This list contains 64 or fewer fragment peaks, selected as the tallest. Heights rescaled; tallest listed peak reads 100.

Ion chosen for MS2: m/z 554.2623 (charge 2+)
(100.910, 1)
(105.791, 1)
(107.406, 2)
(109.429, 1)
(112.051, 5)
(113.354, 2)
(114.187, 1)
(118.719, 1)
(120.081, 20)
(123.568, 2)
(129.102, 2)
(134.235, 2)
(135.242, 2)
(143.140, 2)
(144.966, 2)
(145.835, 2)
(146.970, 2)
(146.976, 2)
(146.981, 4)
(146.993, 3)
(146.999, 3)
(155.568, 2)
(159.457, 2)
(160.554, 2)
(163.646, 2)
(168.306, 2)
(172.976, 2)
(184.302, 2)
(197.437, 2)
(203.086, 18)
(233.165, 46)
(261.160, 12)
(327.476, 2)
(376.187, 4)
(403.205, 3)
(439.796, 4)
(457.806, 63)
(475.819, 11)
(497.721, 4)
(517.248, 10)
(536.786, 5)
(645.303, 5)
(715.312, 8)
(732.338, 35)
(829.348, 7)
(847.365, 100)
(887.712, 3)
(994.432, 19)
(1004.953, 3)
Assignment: LFDSQNNNR, 99%
Molecular formula: C45H70N16O17; Calculated mass: 1106.5105 Da; Precursor mass error: -0.4 ppm; Bond coverage: 6 of 8; Residues the ladder does not order: N7-R9
Ion assignments: 847.365 y7; 233.165 a2; 732.338 y6; 120.081 imm F; 994.432 y8; 261.160 b2; 517.248 y4; 715.312 y6-NH3; 829.348 y7-H2O; 645.303 y5; 376.187 b3; 497.721 y8++; 403.205 y3

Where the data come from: Sample organism: Exaiptasia diaphana. Sample conditions: material: whole anemones; extract: TiO2 phosphopeptide enrichment after high pH fractionation. Peptides were produced with trypsin as the protease. Fragments with a clear isotope pattern were recalculated as singly charged ions.